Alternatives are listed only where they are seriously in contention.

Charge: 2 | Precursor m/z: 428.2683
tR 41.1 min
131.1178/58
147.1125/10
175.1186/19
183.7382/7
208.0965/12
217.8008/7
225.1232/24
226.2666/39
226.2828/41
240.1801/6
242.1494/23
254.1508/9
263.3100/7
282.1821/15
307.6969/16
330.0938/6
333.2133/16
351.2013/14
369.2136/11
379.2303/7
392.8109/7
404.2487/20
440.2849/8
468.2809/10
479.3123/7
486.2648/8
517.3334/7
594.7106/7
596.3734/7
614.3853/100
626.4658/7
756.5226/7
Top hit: LQPLASVK (prob. 0.99)
Modified residues: none; Source protein: Uncharacterized protein (CHLRE_03g193050v5, A0A2K3DYG2); Organism: Chlamydomonas reinhardtii; Stretches of unproven order: L1-Q2, S6-V7
Matched peaks: y6 at 614.39 | b2-17 at 225.12 | b2 at 242.15 | y4 at 404.25 | y3 at 333.21 | y6(2+) at 307.70 | internal PLA at 282.18 | internal PLAS at 369.21 | y1 at 147.11 | internal PLASV at 468.28 | y6-18 at 596.37 | y5 at 517.33

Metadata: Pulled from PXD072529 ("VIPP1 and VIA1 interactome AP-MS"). The study's record names Synechocystis sp. PCC 6803 and Chlamydomonas reinhardtii. Experimental condition: extract: co-immunoprecipitation eluate, in-gel trypsin digest. Proteins were cut into peptides with trypsin. Dissociation method: HCD.